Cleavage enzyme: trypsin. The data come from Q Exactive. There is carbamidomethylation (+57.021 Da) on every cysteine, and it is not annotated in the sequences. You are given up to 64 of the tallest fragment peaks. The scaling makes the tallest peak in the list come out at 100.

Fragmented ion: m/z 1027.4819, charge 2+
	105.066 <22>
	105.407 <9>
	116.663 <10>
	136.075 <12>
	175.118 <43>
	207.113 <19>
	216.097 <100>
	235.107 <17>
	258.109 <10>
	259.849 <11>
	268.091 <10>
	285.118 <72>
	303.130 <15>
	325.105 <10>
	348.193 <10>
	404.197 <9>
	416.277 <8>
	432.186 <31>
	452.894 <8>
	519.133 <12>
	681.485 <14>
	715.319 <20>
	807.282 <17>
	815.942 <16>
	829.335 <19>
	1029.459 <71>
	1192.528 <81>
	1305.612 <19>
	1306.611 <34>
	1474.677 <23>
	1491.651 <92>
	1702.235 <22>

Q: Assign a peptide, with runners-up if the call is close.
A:
#1 SQSFIGEIYSLNSNHSDR (0.90)

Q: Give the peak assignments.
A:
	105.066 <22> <?>
	105.407 <9> <?>
	116.663 <10> <?>
	136.075 <12> <Imm-Y>
	175.118 <43> <y1>
	207.113 <19> <int. SF-CO>
	216.097 <100> <b2>
	235.107 <17> <int. SF>
	258.109 <10> <?>
	259.849 <11> <?>
	268.091 <10> <?>
	285.118 <72> <b3-H2O>
	303.130 <15> <b3>
	325.105 <10> <?>
	348.193 <10> <int. SFI>
	404.197 <9> <?>
	416.277 <8> <?>
	432.186 <31> <b4-H2O>
	452.894 <8> <?>
	519.133 <12> <?>
	681.485 <14> <?>
	715.319 <20> <?>
	807.282 <17> <?>
	815.942 <16> <?>
	829.335 <19> <?>
	1029.459 <71> <y9>
	1192.528 <81> <y10>
	1305.612 <19> <y11>
	1306.611 <34> <?>
	1474.677 <23> <?>
	1491.651 <92> <?>
	1702.235 <22> <?>

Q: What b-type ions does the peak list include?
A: b2 and b3.

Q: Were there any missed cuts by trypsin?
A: Zero.